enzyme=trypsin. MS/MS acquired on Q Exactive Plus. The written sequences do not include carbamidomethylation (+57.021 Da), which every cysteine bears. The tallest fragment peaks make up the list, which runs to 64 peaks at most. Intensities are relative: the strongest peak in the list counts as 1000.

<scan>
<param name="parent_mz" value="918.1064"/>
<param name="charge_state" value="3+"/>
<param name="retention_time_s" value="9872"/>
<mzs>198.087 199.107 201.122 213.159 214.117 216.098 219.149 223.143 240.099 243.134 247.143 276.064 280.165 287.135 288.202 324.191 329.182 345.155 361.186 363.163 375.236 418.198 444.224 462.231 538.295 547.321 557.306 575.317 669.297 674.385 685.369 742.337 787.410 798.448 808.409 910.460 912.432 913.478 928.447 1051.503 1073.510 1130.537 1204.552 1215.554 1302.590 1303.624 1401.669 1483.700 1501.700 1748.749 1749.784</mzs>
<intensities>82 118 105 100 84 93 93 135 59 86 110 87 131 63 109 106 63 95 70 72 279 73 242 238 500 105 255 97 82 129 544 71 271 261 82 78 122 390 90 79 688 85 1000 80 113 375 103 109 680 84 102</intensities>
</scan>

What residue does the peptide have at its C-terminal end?
Residue: arginine (R).

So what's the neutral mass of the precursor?
Take the m/z, subtract 1.00728, multiply what remains by 3, and you get 2751.297 Da.

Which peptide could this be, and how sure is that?
- VFNTIVGSSVSCPTVMCDIFYSLR, probability 0.99

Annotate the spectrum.
198.087,int. NT-H2O
199.107,int. PT
201.122,int. TV
213.159,int. IV
216.098,int. NT
219.149,a2
247.143,b2
276.064,int. CD
288.202,y2
329.182,int. NTI
345.155,int. FNT-H2O
361.186,b3
363.163,int. FNT
375.236,y3
444.224,b4-H2O
462.231,b4
538.295,y4
547.321,a5
557.306,b5-H2O
575.317,b5
674.385,b6
685.369,y5
798.448,y6
912.432,parent-NH3^3+
913.478,y7
1073.510,y8
1204.552,y9
1303.624,y10
1483.700,y12-H2O
1501.700,y12
1748.749,y14

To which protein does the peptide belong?
Ras GTPase-activating protein 2 (Rasa2, P58069), residues 462 to 485.

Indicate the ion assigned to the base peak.
m/z: 1204.552 | Ion: y9 | Description: the last 9 residues (MCDIFYSLR), charge 1+